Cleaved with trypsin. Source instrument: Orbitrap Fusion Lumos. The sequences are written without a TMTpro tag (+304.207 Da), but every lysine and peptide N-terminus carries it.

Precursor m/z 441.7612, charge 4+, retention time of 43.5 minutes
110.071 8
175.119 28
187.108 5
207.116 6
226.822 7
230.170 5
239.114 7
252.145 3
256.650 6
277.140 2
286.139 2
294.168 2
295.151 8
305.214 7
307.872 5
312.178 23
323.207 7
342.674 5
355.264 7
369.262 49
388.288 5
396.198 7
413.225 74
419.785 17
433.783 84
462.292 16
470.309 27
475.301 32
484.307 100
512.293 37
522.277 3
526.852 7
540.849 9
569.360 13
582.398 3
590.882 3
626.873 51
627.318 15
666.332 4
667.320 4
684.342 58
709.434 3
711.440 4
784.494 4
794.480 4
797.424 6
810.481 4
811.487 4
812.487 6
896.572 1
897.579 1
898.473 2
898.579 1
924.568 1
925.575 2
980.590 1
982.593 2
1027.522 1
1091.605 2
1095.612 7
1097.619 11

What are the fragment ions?
y1 +R	175.119
y2 +H	312.178
y3 +T	413.225
y3^2+	207.116
y4 +V	512.293
y4^2+	256.650
y5 +D	627.318
y6 +G	684.342
y6^2+	342.674
y7 +L	797.424
y8 +T	898.473
y9 +E	1027.522
b1^2+ +K	369.262
b2^2+ +E	433.783
b3^2+ +T	484.307
b4^2+ +L	540.849
b5^2+ +G	569.360
b6^2+ +D	626.873
y2-H2O	294.168
y2-NH3	295.151
y3-NH3	396.198
y6-H2O	666.332
y6-NH3	667.320
b3-H2O^2+	475.301
TH internal	239.114
LGD internal	286.139
imm. H	110.071
whole tag	305.214

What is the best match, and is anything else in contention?
KETLGDVTHR
Confidence in the match: high, 99%
Next best: none found